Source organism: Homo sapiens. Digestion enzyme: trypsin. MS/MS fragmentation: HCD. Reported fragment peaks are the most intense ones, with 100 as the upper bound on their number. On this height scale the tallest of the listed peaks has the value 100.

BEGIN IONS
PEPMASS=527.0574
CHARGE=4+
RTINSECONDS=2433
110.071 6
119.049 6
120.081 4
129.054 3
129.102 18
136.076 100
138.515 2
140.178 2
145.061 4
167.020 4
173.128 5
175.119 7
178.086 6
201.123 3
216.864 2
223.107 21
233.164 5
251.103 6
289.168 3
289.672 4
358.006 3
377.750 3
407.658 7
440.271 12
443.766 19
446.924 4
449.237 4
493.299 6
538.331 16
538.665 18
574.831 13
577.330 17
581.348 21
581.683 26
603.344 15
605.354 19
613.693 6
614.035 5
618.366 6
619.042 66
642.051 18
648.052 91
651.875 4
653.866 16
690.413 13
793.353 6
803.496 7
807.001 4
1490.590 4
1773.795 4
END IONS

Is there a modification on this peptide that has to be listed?
No reportable modification.

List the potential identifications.
1. YSLEQRGVLQKLIHHRK, 0.99

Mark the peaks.
mz,ion
136.08,immonium Y
648.05,y_16+++
619.04,y_15+++
581.68,y_14+++ M+1
581.35,y_14+++
223.11,a_2
129.10,y_1-H2O
538.67,y_13+++ M+1
577.33,y_4
538.33,y_13+++
690.41,y_5
440.27,y_3
803.50,y_6
251.10,b_2
110.07,immonium H
173.13,int(SL-CO)
807.00,y_13++
289.17,y_4++
201.12,int(SL)

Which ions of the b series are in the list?
b2.

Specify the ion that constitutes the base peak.
At m/z 136.076 the ion is immonium Y, which denotes the immonium ion of tyrosine.

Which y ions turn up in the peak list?
y3, y4, y5, y6, y13, y14, y15 and y16.